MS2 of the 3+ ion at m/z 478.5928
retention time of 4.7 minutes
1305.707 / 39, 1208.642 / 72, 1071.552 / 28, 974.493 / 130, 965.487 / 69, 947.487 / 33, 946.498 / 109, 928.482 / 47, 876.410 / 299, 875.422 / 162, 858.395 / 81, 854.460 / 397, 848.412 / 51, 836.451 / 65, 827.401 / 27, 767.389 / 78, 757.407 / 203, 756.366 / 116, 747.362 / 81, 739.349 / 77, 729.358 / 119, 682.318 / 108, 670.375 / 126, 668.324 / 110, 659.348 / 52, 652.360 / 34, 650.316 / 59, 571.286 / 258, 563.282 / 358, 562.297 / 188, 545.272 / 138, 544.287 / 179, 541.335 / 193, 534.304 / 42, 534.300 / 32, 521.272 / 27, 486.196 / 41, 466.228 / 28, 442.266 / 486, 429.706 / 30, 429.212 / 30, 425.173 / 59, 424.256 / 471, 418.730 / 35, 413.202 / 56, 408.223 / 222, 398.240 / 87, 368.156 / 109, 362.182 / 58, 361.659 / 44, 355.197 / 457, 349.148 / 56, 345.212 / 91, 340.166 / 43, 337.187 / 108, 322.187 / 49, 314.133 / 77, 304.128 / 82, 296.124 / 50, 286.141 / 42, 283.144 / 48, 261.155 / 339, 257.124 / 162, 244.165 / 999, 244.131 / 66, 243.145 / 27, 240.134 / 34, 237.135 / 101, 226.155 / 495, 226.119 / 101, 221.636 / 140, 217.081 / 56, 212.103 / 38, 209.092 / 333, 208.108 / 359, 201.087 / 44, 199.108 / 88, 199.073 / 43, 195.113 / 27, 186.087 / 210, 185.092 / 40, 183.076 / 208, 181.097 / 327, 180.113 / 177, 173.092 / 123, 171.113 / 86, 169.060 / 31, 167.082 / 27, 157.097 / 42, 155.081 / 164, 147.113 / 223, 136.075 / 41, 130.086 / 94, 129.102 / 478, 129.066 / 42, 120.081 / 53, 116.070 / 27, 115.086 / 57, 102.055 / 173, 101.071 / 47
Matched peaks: 101.07: a1; 102.06: immonium E; 129.10: y1-H2O; 130.09: y1-NH3; 147.11: y1; 157.10: int PS-CO; 167.08: int PS-H2O; 171.11: int PT-CO; 181.10: int PT-H2O; 185.09: int PS; 195.11: int PP; 199.07: int SE-H2O; 199.11: int PT; 208.11: b2-H2O; 209.09: b2-NH3; 217.08: int SE; 221.64: y4++; 226.12: b2; 226.16: y2-H2O; 244.17: y2; 296.12: int EPS-H2O; 314.13: int EPS; 337.19: int PKE-H2O; 345.21: y3; 355.20: int PKE; 413.20: int PSEV; 418.73: y8-H2O++; 424.26: y4-H2O; 442.27: y4; 541.34: y5; 562.30: b5-H2O; 563.28: b5-NH3; 652.36: y6-H2O; 659.35: b6-H2O; 668.32: int PKEPSE; 670.38: y6; 747.36: b7-NH3; 757.41: y7; 836.45: y8-H2O; 854.46: y8; 875.42: b8-H2O; 876.41: b8-NH3; 965.49: y9-H2O; 974.49: b9-H2O; 1071.55: b10-H2O; 1208.64: y11; 1305.71: y12
Best candidate: QPPKEPSEVPTPK (99%)
PTMs: none
Calculated mass: 1432.7562 Da
Precursor error: +0.3 ppm
Intensity explained: 65%
Order not fixed by the main ion series: P3-E5

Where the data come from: Digestion of the proteins employed trypsin. Mass spectrometer: Orbitrap Fusion Lumos.